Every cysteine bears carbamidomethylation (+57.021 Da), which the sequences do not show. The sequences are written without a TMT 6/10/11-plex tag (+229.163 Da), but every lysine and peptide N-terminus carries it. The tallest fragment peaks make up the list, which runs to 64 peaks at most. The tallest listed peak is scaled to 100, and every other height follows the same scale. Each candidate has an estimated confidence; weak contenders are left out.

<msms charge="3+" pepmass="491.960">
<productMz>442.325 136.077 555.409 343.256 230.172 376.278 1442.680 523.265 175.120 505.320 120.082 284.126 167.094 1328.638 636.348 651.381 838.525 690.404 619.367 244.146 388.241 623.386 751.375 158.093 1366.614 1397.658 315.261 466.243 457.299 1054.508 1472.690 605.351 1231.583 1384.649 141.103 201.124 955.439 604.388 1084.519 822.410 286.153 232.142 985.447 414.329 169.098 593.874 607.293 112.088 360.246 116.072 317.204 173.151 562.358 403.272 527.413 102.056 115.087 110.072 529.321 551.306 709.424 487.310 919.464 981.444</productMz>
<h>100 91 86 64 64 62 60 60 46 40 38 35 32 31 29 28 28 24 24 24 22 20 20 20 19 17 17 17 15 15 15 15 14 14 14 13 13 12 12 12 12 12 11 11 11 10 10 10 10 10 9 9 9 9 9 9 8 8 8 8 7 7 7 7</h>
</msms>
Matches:
  LVIPADLGYGAR: very high, 99%
Mods: only the fixed ones
Chemical formula: C65[13C]4H113N16[15N]O18
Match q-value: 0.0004
Protein match: Peptidyl-prolyl cis-trans isomerase (H16_A2790, Q0K802)
Protein's organism: Cupriavidus necator
Observed mass: 1472.858 Da
Residues the ladder does not order: Y9-A11
Fragment annotation:
175.120  y1
466.243  y4
523.265  y5
636.348  y6
751.375  y7
822.410  y8
919.464  y9
343.256  b1
442.325  b2
555.409  b3
838.525  b6
158.093  y1-NH3
286.153  y3-NH3
315.261  a1
414.329  a2
527.413  a3
141.103  int PA-CO
169.098  int PA
284.126  int PAD
112.088  imm(R-NH3)
136.077  imm(Y)
230.172  cleaved tag

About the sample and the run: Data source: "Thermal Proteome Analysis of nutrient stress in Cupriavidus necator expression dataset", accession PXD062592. Sampled organism(s): Cupriavidus necator H16. Conditions of this sample: strain: H16; material: cells. Peptides were produced with trypsin as the protease. Tandem mass spectra were obtained on Q Exactive. The software merged each recognised isotope cluster into one peak at charge 1.